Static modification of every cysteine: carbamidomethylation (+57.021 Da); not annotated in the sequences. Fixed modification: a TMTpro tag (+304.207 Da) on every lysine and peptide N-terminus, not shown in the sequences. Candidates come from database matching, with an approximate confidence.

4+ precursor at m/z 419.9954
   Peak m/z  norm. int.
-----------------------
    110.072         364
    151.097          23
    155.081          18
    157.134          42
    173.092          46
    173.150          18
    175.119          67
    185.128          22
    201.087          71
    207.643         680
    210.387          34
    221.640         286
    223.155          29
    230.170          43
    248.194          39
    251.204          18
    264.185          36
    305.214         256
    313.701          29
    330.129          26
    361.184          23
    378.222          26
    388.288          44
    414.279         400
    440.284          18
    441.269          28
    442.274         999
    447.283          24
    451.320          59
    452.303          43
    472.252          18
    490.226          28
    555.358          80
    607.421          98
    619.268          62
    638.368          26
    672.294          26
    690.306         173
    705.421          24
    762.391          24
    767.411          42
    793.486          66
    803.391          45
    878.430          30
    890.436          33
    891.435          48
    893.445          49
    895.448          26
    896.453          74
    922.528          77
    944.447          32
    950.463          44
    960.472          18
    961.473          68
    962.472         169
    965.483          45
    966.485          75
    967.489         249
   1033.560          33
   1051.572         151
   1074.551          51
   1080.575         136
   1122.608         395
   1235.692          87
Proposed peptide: HIAEEADRK [near certain]
PTMs: only the fixed ones
Molecular formula: C60[13C]14H123N17[15N]4O22
Calculated mass: 1675.9503 Da
Matched intensity: 57%
Precursor neutral mass: 1675.952 Da
Order not fixed by the main ion series: A6-D7
Peak assignments: 451.320 (y1); 607.421 (y2); 793.486 (y4); 922.528 (y5); 1051.572 (y6); 1122.608 (y7); 1235.692 (y8); 442.274 (b1); 221.640 (b1^2); 555.358 (b2); 313.701 (b3^2); 378.222 (b4^2); 705.421 (y3-NH3); 1033.560 (y6-H2O); 414.279 (a1); 157.134 (int IA-CO); 173.092 (int AE-CO); 185.128 (int IA); 201.087 (int AE); 330.129 (int AEE); 110.072 (imm. H); 305.214 (intact tag)

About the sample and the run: The sample derives from Homo sapiens. Protein cleavage by trypsin. The instrument in this experiment was Q Exactive HF-X. These are deconvoluted peaks, so an ion of higher charge, the precursor included, can appear at its 1+ m/z.